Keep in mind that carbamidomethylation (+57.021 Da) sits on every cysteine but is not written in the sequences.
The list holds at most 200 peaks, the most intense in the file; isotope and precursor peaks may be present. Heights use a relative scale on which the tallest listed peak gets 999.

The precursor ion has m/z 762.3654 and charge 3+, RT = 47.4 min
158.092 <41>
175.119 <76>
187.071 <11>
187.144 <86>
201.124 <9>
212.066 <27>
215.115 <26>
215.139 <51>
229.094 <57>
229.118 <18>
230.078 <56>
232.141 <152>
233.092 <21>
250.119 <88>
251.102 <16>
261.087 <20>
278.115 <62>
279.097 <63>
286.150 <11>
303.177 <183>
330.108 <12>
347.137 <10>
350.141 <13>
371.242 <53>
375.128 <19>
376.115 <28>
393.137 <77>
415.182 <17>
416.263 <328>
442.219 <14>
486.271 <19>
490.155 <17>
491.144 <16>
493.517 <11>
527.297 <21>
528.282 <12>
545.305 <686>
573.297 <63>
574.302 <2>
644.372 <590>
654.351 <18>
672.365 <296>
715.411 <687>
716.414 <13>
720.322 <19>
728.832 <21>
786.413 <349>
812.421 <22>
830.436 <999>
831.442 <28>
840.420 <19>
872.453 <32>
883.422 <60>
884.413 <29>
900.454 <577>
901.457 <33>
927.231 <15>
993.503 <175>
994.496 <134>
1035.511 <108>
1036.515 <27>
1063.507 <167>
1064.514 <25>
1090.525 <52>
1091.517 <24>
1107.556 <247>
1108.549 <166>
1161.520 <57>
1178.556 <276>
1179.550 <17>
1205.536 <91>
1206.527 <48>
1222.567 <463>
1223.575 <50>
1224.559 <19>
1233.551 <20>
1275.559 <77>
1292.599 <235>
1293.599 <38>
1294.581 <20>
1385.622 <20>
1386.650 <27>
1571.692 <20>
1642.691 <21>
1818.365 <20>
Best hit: TLRDSVNNYDNYDAVELAGR (firm)
Modified residues: none; Elemental formula: C96H149N29O36; Share of listed intensity explained: 89%; Bond coverage: 18 of 19; Protein: Clathrin heavy chain (SMACR_05963, A0A8S8ZQY1); Precursor neutral mass: 2284.074 Da; Order not shown by the fragments: T1-L2
Marked peaks:
  175.119 y1+
  232.141 y2+
  303.177 y3+
  416.263 y4+
  545.305 y5+
  644.372 y6+
  715.411 y7+
  830.436 y8+
  993.503 y9+
  1107.556 y10+
  1222.567 y11+
  1385.622 y12+
  215.139 b2+
  371.242 b3+
  486.271 b4+
  573.297 b5+
  672.365 b6+
  786.413 b7+
  900.454 b8+
  1063.507 b9+
  1178.556 b10+
  1292.599 b11+
  158.092 y1-NH3+
  215.115 y2-NH3+
  286.150 y3-NH3+
  527.297 y5-H2O+
  528.282 y5-NH3+
  812.421 y8-H2O+
  1090.525 y10-NH3+
  1205.536 y11-NH3+
  654.351 b6-H2O+
  883.422 b8-NH3+
  442.219 b8-NH3++
  1161.520 b10-NH3+
  1275.559 b11-NH3+
  187.144 a2+
  872.453 a8+
  187.071 int DA
  201.124 int VE-CO
  229.094 int NN
  229.118 int VE
  230.078 int DN
  250.119 int NY-CO
  251.102 int YD-CO
  278.115 int NY
  279.097 int YD
  415.182 int DAVE
  574.302 b5+ isotope
  716.414 y7+ isotope
  831.442 y8+ isotope
  901.457 b8+ isotope
  1064.514 b9+ isotope
  1179.550 b10+ isotope
  1223.575 y11+ isotope
  1293.599 b11+ isotope

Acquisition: The sample was taken from Sordaria macrospora. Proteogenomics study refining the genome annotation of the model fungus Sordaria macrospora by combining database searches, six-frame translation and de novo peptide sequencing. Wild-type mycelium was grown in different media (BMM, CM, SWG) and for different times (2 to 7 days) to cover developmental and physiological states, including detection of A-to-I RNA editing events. Enzyme: trypsin.